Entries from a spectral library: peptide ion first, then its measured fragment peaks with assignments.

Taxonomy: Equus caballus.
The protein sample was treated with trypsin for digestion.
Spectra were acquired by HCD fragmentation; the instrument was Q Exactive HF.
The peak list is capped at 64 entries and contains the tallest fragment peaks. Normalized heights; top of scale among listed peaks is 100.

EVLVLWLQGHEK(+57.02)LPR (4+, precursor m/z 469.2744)
<peaks>
130.066(21)
131.118(7)
132.081(17)
138.092(5)
141.103(31)
156.103(5)
159.092(94) [immonium W]
170.061(10)
173.129(6)
175.120(13) [y1]
183.114(52)
183.150(7)
185.166(73) [int(VL-CO)]
187.088(20)
195.089(10) [int(GH)]
201.124(43) [a2]
211.109(10) [b2-H2O]
213.161(40) [int(VL)]
229.119(25) [b2]
233.167(8)
242.151(9) [int(LQ)]
244.167(5)
255.148(15) [y2-NH3]
272.175(73) [y2]
296.198(5)
300.172(35) [int(LW)]
306.121(8)
324.193(28) [b3-H2O]
326.245(5) [int(LVL)]
342.204(27) [b3]
385.258(18) [y3]
395.269(9)
413.269(5)
418.742(28) [y6++]
423.263(15) [b4-H2O]
435.165(5)
435.237(13)
441.273(14) [b4]
447.254(45) [y7++]
455.289(5)
480.258(7)
493.765(6)
502.277(39) [y8-H2O++]
502.771(86) [y8-NH3++]
511.283(34) [y8++]
512.294(5)
527.325(12)
550.306(14)
555.328(13)
559.314(5) [y9-NH3++]
567.825(100) [y9++]
570.375(29) [y4]
652.353(15) [y10-NH3++]
660.865(54) [y10++]
668.411(6)
677.374(6)
699.419(37) [y5]
717.407(25) [y11++]
737.458(5)
836.475(19) [y6]
893.499(51) [y7]
1004.528(6) [y8-NH3]
1021.558(21) [y8]
1134.643(9) [y9]
</peaks>
Confidence: 0.90

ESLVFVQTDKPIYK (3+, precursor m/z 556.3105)
<peaks>
117.103(8)
120.082(80) [immonium F]
126.056(16)
129.103(29) [y1-H2O]
130.087(17) [y1-NH3]
136.077(18) [immonium Y]
147.114(29) [y1]
171.078(18)
173.130(15) [int(SL-CO)]
181.062(6)
183.150(9) [int(PI-CO)]
185.166(29) [int(LV-CO)]
189.088(18) [a2]
199.072(25) [b2-H2O]
201.124(13) [int(SL)]
211.109(5)
211.145(10) [int(PI)]
213.161(15) [int(LV)]
217.083(14) [b2]
219.150(100) [int(VF-CO)]
228.136(16) [int(VQ)]
247.145(51) [int(VF)]
266.152(14)
284.161(7)
292.168(5) [y2-H2O]
294.148(11)
310.178(29) [y2]
312.157(29) [b3-H2O]
330.167(6) [b3]
374.209(6) [int(PIY)]
375.205(12) [int(FVQ)]
383.231(18)
411.226(12) [b4-H2O]
478.766(5)
479.259(5)
487.771(28) [y8-H2O++]
488.266(40) [y8-NH3++]
496.776(21) [y8++]
502.304(5) [y4-H2O]
520.317(45) [y4]
528.793(9)
537.302(5) [y9-H2O++]
546.311(34) [y9++]
547.304(5)
611.334(6) [y10-NH3++]
619.846(67) [y10++]
648.410(27) [y5]
666.347(6)
669.380(23) [y11++]
718.378(5)
763.440(17) [y6]
766.384(6)
829.422(6)
846.459(8)
847.440(5)
864.486(57) [y7]
900.452(6)
957.509(5)
974.535(10) [y8-H2O]
975.524(27) [y8-NH3]
992.546(47) [y8]
1091.614(18) [y9]
1092.599(10)
1238.693(7) [y10]
</peaks>
Confidence: 0.99

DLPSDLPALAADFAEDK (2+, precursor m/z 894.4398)
<peaks>
136.076(23)
171.114(11)
175.120(21)
185.093(9)
200.104(11)
201.125(18) [a2]
204.088(11)
214.156(6)
227.176(10)
242.151(10)
274.188(12)
282.111(8) [int(PSD-H2O)]
299.173(56)
300.121(58) [int(PSD)]
313.189(14)
326.245(7)
350.136(11)
355.237(6)
367.240(5)
384.264(8)
385.210(20) [a4]
412.258(38)
413.205(21) [b4]
426.273(8)
490.264(6)
497.350(7)
511.329(5)
525.343(22)
528.228(10) [b5]
539.282(5) [int(PALAAD)]
598.337(5)
604.308(10)
609.290(12) [y5]
624.413(11)
641.316(6) [b6]
675.343(17)
724.309(6) [y6]
780.386(11) [y15++]
795.353(11) [y7]
822.413(35)
866.385(17) [y8]
882.400(7)
921.483(29)
979.478(9) [y9]
1001.459(5)
1010.439(5)
1011.444(13)
1012.441(14)
1050.525(50) [y10]
1123.527(6)
1124.527(15)
1125.528(23)
1147.569(100) [y11]
1158.571(11)
1163.611(56)
1237.612(9)
1238.613(15)
1260.656(8) [y12]
1262.681(75)
1366.678(6)
1375.760(31)
1462.712(8) [y14]
1488.847(10)
1559.778(6) [y15]
</peaks>
Confidence: 0.99